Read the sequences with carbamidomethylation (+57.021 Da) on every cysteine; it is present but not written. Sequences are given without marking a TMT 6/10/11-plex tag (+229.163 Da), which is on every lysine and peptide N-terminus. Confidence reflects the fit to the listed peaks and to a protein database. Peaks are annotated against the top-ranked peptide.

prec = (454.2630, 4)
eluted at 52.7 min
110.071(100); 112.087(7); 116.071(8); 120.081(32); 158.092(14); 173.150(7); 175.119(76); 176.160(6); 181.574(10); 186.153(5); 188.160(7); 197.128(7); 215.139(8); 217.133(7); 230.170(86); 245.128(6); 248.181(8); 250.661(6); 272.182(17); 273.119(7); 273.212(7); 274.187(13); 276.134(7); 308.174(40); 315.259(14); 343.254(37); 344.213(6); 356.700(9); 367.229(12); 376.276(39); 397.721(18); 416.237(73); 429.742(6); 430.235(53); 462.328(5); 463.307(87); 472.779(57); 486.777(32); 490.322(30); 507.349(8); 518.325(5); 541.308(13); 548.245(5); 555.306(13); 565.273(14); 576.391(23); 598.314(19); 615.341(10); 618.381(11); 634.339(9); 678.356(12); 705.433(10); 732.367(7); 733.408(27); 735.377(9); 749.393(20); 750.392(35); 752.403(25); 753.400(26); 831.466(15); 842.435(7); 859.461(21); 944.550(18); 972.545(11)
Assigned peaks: 376.28 (y1+); 463.31 (y2+); 576.39 (y3+); 705.43 (y4+); 344.21 (b1+); 250.66 (b2++); 615.34 (b3+); 308.17 (b3++); 356.70 (b4++); 859.46 (b5+); 430.24 (b5++); 972.55 (b6+); 486.78 (b6++); 555.31 (b7++); 598.31 (b3-NH3+); 842.44 (b5-NH3+); 831.47 (a5+); 944.55 (a6+); 110.07 (imm. H); 112.09 (imm. R-NH3); 120.08 (imm. F); 230.17 (cleaved tag)
Possible sequences:
  NRDPFIHEISK 0.99
Chemical formula: C76[13C]8H134N20[15N]2O22
Calculated mass: 1813.0252 Da
Mass error: -1.3 ppm
Share of listed intensity explained: 48%
Cleavages seen: 10 of 10
Order not fixed by the main ion series: none

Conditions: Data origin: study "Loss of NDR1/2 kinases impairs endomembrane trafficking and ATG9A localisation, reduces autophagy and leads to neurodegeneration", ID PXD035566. The origin of the sample is Mus musculus. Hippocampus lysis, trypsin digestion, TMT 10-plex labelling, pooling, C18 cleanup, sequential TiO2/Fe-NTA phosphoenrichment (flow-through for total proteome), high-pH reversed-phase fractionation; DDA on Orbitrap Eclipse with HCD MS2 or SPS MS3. Sample conditions: strain: C57BL/6J background; material: hippocampus; time: postnatal day 20; extract: total proteome (phospho-enrichment flow-through), high-pH reversed-phase fraction; tmt mix: 5 control and 5 Ndr1/2 double knockout hippocampi; fraction: high-pH fraction 4. Digestion: trypsin. MS/MS on Orbitrap Eclipse, fragmentation by HCD.